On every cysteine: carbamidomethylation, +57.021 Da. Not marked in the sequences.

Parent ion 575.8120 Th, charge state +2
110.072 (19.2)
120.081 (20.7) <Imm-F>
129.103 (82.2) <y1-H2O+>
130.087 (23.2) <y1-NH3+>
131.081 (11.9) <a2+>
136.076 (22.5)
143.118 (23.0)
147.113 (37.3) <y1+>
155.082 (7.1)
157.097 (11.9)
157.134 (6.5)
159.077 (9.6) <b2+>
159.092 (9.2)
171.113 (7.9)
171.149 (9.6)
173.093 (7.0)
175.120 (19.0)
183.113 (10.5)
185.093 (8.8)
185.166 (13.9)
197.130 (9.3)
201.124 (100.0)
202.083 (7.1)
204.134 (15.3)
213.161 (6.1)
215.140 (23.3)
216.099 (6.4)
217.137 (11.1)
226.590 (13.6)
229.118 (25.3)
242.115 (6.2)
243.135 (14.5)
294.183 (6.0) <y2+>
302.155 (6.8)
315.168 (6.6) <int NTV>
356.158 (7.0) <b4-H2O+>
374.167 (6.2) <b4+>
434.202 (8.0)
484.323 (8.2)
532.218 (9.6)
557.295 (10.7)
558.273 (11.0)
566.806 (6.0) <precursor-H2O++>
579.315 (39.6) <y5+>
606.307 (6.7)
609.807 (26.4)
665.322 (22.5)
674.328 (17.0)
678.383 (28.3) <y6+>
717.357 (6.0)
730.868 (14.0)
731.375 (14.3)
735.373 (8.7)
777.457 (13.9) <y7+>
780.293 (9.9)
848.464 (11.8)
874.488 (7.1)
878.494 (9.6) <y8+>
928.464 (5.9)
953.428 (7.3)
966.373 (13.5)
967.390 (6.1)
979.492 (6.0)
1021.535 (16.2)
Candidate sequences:
- ASNTVVPSTFK (confident)
Modified residues: none
Formula: C51H83N13O17
Monoisotopic mass: 1149.6030 Da
Mass error: +5.6 ppm
Share of listed intensity explained: 32%
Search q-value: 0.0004
Order not shown by the fragments: A1-S2, P7-T9

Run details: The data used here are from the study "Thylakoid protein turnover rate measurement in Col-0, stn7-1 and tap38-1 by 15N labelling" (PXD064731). Sample origin: Arabidopsis thaliana. Sample conditions: strain: Col-0; genotype: wild type; treatment: 15N metabolic labelling. Proteins were digested with trypsin. Instrument used: Orbitrap Exploris 240. Fragmentation used: HCD.